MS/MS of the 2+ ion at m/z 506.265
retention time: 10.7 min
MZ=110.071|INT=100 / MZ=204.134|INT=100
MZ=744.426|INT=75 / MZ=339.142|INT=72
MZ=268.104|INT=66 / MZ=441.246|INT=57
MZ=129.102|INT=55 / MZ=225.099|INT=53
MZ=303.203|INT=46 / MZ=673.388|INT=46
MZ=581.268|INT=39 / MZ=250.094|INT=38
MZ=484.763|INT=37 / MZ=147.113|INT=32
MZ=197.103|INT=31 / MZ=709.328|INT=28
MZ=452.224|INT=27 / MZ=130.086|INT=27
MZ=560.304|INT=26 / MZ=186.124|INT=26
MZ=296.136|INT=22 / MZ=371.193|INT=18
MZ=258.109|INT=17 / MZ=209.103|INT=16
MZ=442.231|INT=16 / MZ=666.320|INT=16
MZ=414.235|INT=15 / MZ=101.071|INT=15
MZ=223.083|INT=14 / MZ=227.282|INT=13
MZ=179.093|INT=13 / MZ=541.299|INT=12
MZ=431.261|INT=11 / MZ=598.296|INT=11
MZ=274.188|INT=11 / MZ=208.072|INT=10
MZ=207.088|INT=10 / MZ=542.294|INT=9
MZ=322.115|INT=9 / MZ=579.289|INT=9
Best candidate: [+43.0058]-SHAIEQVGK
Match probability: 90%
Alternative assignments: none in contention
PTMs: carbamylation on the N-terminus
Formula: C42H70N14O15
Calculated mass: 1010.5145 Da
Cleavages seen: 8 of 8
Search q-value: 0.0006
Measured neutral mass: 1010.515 Da
Order not fixed by the main ion series: none
Explained peaks:
147.113  y(1)
204.134  y(2)
303.203  y(3)
431.261  y(4)
560.304  y(5)
673.388  y(6)
744.426  y(7)
441.246  y(8)^2+
268.104  b(2)
339.142  b(3)
452.224  b(4)
581.268  b(5)
709.328  b(6)
129.102  y(1)-H2O
130.086  y(1)-NH3
186.124  y(2)-H2O
414.235  y(4)-NH3
542.294  y(5)-H2O
250.094  b(2)-H2O
209.103  int. HA
258.109  int. EQ
371.193  int. IEQ
442.231  int. AIEQ
101.071  imm Q
110.071  imm H

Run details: Peptides were generated by digestion with trypsin. Fragmentation used: HCD.